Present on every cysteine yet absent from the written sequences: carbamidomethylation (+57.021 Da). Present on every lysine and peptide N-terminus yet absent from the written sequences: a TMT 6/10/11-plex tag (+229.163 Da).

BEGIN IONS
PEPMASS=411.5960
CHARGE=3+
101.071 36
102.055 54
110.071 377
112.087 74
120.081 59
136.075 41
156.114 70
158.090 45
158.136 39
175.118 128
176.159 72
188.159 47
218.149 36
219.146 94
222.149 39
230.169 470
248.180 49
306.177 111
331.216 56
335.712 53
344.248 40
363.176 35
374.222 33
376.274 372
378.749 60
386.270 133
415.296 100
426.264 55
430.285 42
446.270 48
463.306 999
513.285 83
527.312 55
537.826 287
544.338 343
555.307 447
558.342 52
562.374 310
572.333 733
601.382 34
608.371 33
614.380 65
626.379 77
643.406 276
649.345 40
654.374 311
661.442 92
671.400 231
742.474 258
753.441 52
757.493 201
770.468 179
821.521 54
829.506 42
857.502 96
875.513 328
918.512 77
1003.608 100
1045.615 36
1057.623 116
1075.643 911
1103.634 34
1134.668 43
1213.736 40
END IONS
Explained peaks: 463.306 -> y2, 572.333 -> b3, 230.169 -> whole tag, 555.307 -> b3-NH3, 376.274 -> y1, 544.338 -> a3, 654.374 -> b4-NH3, 562.374 -> y3, 643.406 -> a4, 742.474 -> a5, 671.400 -> b4, 770.468 -> b5, 386.270 -> b1, 415.296 -> a2, 857.502 -> b6, 661.442 -> y4, 112.087 -> imm. R-NH3, 426.264 -> b2-NH3, 102.055 -> imm. E, 753.441 -> b5-NH3, 829.506 -> a6, 222.149 -> b2^2+
Suggested sequence: RGEVVSK (prob. 99%)
Molecular formula: C48[13C]8H99N13[15N]2O15
Monoisotopic mass: 1231.7654 Da
Bond coverage: 6 of 6
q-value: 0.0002
Species: Nematostella vectensis
Measured neutral mass: 1231.766 Da
Stretches of unproven order: none

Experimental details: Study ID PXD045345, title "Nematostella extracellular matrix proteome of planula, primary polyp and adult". Sample origin: Nematostella vectensis. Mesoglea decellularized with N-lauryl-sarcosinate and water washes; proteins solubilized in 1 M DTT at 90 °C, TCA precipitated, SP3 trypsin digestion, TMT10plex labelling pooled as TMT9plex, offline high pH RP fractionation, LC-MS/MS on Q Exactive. The sample was digested using trypsin. Acquired on Q Exactive.